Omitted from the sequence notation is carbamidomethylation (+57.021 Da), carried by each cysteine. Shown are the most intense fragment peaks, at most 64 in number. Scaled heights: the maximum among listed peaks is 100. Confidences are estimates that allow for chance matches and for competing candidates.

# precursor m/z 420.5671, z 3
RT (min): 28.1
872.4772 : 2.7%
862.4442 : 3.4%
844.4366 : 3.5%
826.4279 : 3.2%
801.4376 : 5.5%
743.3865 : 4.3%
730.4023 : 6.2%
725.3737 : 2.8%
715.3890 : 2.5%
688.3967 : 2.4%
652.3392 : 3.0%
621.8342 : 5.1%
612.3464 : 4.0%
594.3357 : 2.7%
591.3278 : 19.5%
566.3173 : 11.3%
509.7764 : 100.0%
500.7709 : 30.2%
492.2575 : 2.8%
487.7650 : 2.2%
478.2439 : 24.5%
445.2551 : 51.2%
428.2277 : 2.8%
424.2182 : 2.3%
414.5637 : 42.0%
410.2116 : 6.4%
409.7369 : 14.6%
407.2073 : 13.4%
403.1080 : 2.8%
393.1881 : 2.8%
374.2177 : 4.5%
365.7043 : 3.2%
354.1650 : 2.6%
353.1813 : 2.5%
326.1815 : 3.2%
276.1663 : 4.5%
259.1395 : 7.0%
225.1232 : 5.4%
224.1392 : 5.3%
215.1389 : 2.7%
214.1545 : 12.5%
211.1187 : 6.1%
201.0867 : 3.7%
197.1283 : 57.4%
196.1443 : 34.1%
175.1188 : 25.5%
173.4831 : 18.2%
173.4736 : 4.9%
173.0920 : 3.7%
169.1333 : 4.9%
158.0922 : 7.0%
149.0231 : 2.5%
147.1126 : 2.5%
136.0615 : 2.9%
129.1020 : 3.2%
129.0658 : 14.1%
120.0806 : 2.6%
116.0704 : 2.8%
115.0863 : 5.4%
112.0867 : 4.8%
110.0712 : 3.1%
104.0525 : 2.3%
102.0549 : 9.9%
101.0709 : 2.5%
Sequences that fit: {"QIEAARIAMTR": "99%"}
Modifications: none | Precursor error: -1.7 ppm | Backbone bonds with an ion: 10 of 10 | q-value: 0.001 | Source protein: Large ribosomal subunit protein uL16 (rplP, T0BYL0) | Precursor neutral mass: 1258.679 Da | Order not fixed by the main ion series: none
Explained peaks:
| m/z | ion |
|---|---|
| 101.07 | a1 |
| 102.05 | immonium E |
| 104.05 | immonium M |
| 112.09 | immonium R-17 |
| 158.09 | y1-17 |
| 173.09 | internal-EA-28 |
| 175.12 | y1 |
| 201.09 | internal-EA |
| 214.15 | a2 |
| 224.14 | b2-18 |
| 225.12 | b2-17 |
| 259.14 | y2-17 |
| 276.17 | y2 |
| 326.18 | b6-18^2 |
| 353.18 | b3-18 |
| 354.17 | b3-17 |
| 365.70 | y6-17^2 |
| 374.22 | y6^2 |
| 407.21 | y3 |
| 409.74 | y7^2 |
| 414.56 | p-18^3 |
| 424.22 | b4-18 |
| 428.23 | internal-EAAR |
| 445.26 | y8^2 |
| 478.24 | y4 |
| 500.77 | y9-18^2 |
| 509.78 | y9^2 |
| 566.32 | y10^2 |
| 591.33 | y5 |
| 652.34 | b6-17 |
| 730.40 | y6-17 |
| 801.44 | y7-17 |
| 872.48 | y8-17 |

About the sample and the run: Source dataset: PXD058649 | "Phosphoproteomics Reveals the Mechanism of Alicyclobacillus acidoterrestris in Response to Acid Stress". The sample originates from Alicyclobacillus acidoterrestris. The study asks how the juice-spoilage bacterium Alicyclobacillus acidoterrestris responds to acid stress at the level of protein phosphorylation. Log-phase cells were moved into medium at pH 2.0, 2.5, 3.0 or 4.0 (control) for 20 or 60 minutes and analysed by quantitative phosphoproteomics. Enzymatic digestion was performed using trypsin. Spectra were recorded on Q Exactive HF using HCD fragmentation.